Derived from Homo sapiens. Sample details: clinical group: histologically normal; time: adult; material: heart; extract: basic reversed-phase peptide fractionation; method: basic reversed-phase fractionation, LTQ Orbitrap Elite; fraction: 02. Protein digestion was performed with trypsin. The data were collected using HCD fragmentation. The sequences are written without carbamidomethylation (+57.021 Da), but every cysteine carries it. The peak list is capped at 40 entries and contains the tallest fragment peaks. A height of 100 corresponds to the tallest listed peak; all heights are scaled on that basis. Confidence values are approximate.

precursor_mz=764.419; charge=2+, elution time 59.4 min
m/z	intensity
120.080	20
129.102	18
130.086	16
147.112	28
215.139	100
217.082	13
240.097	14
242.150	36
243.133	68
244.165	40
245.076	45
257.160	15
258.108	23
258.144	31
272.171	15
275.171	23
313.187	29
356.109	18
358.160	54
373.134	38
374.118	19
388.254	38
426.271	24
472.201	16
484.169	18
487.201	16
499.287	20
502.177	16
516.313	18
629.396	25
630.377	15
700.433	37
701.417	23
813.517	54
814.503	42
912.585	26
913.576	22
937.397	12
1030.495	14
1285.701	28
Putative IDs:
1. IEDEQ(+0.98)VLALQLQK 95%
Explained intensity: 71%
Observed mass: 1526.823 Da
Residues whose order the peaks leave open: I1-E2
Ion assignments:
m/z 129.102: y1-18
m/z 130.086: y1-17
m/z 147.112: y1
m/z 215.139: a2
m/z 217.082: int. ED-28
m/z 242.150: int. LQ
m/z 243.133: b2
m/z 245.076: int. ED
m/z 257.160: y2-18
m/z 258.144: y2-17
m/z 275.171: y2
m/z 313.187: int. ALQ
m/z 356.109: int. EDE-18
m/z 358.160: b3
m/z 374.118: int. EDE
m/z 388.254: y3
m/z 426.271: int. LALQ
m/z 487.201: b4
m/z 499.287: y4-17
m/z 516.313: y4
m/z 629.396: y5
m/z 700.433: y6
m/z 813.517: y7
m/z 912.585: y8
m/z 1285.701: y11